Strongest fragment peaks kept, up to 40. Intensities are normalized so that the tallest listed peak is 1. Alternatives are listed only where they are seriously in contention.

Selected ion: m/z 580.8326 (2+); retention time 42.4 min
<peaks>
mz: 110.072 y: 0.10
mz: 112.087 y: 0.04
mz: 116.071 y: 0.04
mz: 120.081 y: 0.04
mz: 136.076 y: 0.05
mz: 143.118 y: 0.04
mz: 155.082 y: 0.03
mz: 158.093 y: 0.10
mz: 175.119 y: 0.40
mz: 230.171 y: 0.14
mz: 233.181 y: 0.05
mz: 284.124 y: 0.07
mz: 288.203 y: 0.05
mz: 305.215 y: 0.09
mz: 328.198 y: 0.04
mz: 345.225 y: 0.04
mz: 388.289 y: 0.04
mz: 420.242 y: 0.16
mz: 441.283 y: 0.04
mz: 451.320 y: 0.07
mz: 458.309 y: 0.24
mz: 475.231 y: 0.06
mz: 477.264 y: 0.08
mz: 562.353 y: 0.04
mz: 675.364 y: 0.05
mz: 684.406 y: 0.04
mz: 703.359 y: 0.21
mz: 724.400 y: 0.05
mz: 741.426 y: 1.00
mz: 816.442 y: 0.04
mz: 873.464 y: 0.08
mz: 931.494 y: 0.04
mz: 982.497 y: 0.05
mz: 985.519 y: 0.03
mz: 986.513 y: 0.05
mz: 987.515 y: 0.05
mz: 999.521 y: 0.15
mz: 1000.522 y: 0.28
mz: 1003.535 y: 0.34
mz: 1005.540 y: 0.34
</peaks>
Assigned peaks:
- 175.119: y1 +R
- 288.203: y2 +L
- 345.225: y3 +G
- 458.309: y4 +I
- 684.406: y6 +PE
- 741.426: y7 +G
- 420.242: b1 +(tmtpro)-D
- 477.264: b2 +G
- 703.359: b4 +PE
- 816.442: b5 +I
- 873.464: b6 +G
- 158.093: y1-NH3
- 328.198: y3-NH3
- 441.283: y4-NH3
- 724.400: y7-NH3
- 675.364: a4
- 155.082: int. GP
- 284.124: int. GPE
- 112.087: Imm-R-NH3
- 305.215: cleaved tag
Candidate: (tmtpro)-DGPEIGLR
Assignment confidence: 0.99
Other candidates: none in contention
Elemental formula: C44[13C]7H86N12[15N]2O16
Calculated mass: 1159.6522 Da
Precursor error: -1.3 ppm
Intensity explained: 59%
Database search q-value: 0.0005
Protein: Diacylglycerol kinase alpha (DGKA, P23743)
Protein positions: 412-419
Species: Homo sapiens
Neutral mass: 1159.651 Da
Residues whose order the peaks leave open: P3-E4

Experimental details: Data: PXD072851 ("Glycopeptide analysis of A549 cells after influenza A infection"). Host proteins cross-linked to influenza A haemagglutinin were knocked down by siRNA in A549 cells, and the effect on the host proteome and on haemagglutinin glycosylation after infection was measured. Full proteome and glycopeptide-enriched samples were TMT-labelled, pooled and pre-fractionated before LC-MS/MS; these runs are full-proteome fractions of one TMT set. Sample conditions: organism: Homo sapiens; influenza A virus; strain: A549; material: cells; fraction: F13. Peptides were generated by digestion with trypsin. Fragmentation: HCD.